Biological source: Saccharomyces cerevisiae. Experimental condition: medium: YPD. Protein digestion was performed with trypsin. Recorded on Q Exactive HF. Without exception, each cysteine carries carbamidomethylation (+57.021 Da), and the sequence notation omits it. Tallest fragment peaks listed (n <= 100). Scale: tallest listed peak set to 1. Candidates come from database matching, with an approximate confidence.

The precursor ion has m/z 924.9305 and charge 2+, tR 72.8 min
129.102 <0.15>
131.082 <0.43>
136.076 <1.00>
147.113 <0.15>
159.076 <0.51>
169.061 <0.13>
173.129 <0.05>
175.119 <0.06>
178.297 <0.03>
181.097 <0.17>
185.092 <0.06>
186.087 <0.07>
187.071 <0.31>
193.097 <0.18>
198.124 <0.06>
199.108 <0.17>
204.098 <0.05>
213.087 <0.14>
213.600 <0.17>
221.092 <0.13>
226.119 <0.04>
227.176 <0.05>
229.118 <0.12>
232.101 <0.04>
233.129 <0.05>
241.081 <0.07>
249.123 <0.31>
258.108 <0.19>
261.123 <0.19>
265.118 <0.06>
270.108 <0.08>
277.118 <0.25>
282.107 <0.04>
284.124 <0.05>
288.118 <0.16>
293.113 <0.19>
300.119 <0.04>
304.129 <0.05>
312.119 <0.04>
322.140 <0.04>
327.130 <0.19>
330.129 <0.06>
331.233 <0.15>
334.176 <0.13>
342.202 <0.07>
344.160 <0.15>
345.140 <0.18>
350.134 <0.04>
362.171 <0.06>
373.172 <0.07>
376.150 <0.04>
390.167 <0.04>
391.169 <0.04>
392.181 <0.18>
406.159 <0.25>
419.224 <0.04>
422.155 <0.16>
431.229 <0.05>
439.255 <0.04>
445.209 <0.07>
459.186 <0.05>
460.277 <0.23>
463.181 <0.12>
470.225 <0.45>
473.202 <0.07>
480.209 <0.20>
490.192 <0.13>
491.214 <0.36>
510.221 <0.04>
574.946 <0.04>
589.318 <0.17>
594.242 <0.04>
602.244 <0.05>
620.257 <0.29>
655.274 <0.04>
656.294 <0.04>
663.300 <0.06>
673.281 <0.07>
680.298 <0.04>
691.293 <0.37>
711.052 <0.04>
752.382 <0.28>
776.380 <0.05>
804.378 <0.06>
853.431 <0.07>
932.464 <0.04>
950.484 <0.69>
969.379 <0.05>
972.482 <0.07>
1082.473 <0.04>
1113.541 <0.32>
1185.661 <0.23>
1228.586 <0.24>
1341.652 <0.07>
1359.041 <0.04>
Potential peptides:
#1 SAEGYIDYPTYEEALK | 99%
Formula: C84H121N17O30
Theoretical neutral mass: 1847.8465 Da
Error: -0.0 ppm
Explained intensity: 53%
Bond coverage: 12 of 15
Protein: NADPH dehydrogenase 2 (OYE2, Q03558)
Residues: 379-394
Observed mass: 1847.846 Da
Order not fixed by the main ion series: S1-A2, I6-D7, A14-L15
Peaks accounted for:
129.102	y1-18
131.082	a2
136.076	imm Y
147.113	y1
159.076	b2
258.108	int(AEG)
270.108	b3-18
288.118	b3
312.119	int(EEA-18)
327.130	b4-18
330.129	int(EEA)
331.233	y3
334.176	int(GYI)
344.160	int(YPT-18)
345.140	b4
350.134	int(EGY)
362.171	int(YPT)
376.150	int(DYP)
392.181	int(YID)
422.155	int(YEE)
460.277	y4
490.192	b5-18
491.214	int(PTYE)
589.318	y5
620.257	int(PTYEE)
691.293	int(PTYEEA)
752.382	y6
853.431	y7
932.464	y8-18
950.484	y8
1113.541	y9
1341.652	y11